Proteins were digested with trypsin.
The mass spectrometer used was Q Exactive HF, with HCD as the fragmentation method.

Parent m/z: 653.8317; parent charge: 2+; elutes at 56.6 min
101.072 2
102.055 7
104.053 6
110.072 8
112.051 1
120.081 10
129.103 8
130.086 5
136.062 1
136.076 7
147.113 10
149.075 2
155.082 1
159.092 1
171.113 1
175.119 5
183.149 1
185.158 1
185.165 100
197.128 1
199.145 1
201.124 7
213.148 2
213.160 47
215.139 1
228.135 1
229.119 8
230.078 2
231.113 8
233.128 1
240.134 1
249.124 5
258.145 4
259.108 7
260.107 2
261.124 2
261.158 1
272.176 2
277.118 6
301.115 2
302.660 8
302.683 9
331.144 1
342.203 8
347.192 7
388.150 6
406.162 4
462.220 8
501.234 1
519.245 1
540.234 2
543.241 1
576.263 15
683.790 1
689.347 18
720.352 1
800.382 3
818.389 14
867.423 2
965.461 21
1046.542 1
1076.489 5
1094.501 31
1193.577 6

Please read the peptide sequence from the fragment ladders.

With a charge of 2+, the precursor at m/z 653.8317 amounts to 1305.649 Da as a neutral molecule.

Here is the y series, read from the C-terminus and starting from water plus a proton (19.018):
y1 147.113: +128.095 = K
y3 347.192: +200.079 = a gap that may be A + E, or C + P (this step gives no order)
y4 462.220: +115.028 = D
y5 576.263: +114.043 = N
y6 689.347: +113.084 = L/I
y7 818.389: +129.042 = E
y8 965.461: +147.072 = F
y9 1094.501: +129.040 = E
y10 1193.577: +99.076 = V
Intact peptide (MH+) less the final y ion: 113.08 = L/I

For the b series, read from the N-terminus and start from a proton (1.007):
b2 213.160: +212.153 = a gap that may be L/I + V (this step gives no order)
b3 342.203: +129.043 = E

Putting the steps together: LVEFELND<gap 200.079>K. This is not a full sequence. Mass does not tell L from I, so L stands for either.

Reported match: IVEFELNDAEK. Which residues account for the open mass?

The gap of 200.079 is AE, calculated 200.080.
The whole peptide comes to 1305.645 Da, against 1305.649 measured.

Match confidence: 99%
Peak annotations: 102.055 -> Imm-E | 120.081 -> Imm-F | 129.103 -> y1-H2O | 130.086 -> y1-NH3 | 147.113 -> y1 | 185.165 -> a2 | 201.124 -> int VE-CO | 213.160 -> b2 | 228.135 -> int LN | 229.119 -> int VE | 230.078 -> int ND | 249.124 -> int EF-CO | 258.145 -> y2-H2O | 259.108 -> int EF-H2O | 277.118 -> int EF | 301.115 -> int NDA | 342.203 -> b3 | 347.192 -> y3 | 388.150 -> int EFE-H2O | 406.162 -> int EFE | 462.220 -> y4 | 519.245 -> int EFEL | 576.263 -> y5 | 689.347 -> y6 | 800.382 -> y7-H2O | 818.389 -> y7 | 965.461 -> y8 | 1076.489 -> y9-H2O | 1094.501 -> y9 | 1193.577 -> y10